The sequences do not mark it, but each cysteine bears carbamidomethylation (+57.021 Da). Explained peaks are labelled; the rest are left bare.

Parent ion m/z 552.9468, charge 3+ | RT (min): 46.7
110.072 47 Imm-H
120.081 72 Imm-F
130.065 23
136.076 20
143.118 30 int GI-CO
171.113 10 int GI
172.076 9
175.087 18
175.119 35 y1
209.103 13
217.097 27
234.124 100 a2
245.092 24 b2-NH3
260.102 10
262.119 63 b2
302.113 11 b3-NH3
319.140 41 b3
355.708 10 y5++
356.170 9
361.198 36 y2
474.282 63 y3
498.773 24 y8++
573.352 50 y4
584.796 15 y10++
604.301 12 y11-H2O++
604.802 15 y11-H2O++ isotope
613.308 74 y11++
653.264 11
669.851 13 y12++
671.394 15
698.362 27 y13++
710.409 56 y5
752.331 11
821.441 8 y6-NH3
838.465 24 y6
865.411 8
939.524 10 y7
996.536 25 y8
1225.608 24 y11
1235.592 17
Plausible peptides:
#1 NFGIGGDGTQHVLWR (prob. 0.99)
Mods: none | Molecular formula: C74H109N23O21 | Intensity explained: 83% | Cleavages seen: 12 of 14 | Species: Homo sapiens | Residues the ladder does not order: N1-F2, G6-D7

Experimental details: Taxonomy: Homo sapiens. Peptide fragmentation: HCD.